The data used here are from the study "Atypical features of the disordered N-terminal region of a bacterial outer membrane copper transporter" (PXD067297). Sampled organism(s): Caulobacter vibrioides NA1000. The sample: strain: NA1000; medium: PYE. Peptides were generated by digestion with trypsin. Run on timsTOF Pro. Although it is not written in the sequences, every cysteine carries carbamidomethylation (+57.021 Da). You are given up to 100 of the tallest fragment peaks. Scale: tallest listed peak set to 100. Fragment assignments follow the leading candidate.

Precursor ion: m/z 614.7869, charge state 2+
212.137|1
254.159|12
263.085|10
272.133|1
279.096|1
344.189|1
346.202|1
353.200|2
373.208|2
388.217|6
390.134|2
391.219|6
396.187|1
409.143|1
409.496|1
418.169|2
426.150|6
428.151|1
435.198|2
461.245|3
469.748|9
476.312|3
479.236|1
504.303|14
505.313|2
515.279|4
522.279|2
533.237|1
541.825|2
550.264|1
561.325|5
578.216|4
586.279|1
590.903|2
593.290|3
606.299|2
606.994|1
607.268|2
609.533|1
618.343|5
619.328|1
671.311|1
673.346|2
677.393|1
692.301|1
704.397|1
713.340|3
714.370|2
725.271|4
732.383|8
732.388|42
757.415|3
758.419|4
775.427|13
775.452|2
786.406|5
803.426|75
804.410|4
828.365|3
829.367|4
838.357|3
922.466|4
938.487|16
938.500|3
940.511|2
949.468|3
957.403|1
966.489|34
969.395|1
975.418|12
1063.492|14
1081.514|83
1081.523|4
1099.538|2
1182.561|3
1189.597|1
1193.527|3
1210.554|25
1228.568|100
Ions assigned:
- precursor+, 1228.57
- b10+, 1081.51
- b8+, 803.43
- b7+, 732.39
- b9+, 966.49
- a9+, 938.49
- b4+, 504.30
- a8+, 775.43
- y9+, 975.42
- b2+, 254.16
- y2+, 263.09
- y3+, 426.15
- b3+, 391.22
- b6+, 618.34
- b8-NH3+, 786.41
- b5+, 561.33
- y7+, 725.27
- b9-NH3+, 949.47
- y8+, 838.36
- b3-H2O+, 373.21
- y9-H2O+, 957.40
- internal YD, 279.10
- a7+, 704.40
Possible identities:
* RPHIGGNAYDE [99%]
Monoisotopic mass: 1227.5632 Da
Error: -3.3 ppm
Bonds covered: 9 of 10
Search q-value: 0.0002
Protein match: UDP-galactopyranose mutase (CCNA_00465, A0A0H3C4Q9)
Position in protein: 39-49
Neutral mass: 1227.559 Da
Order not shown by the fragments: R1-P2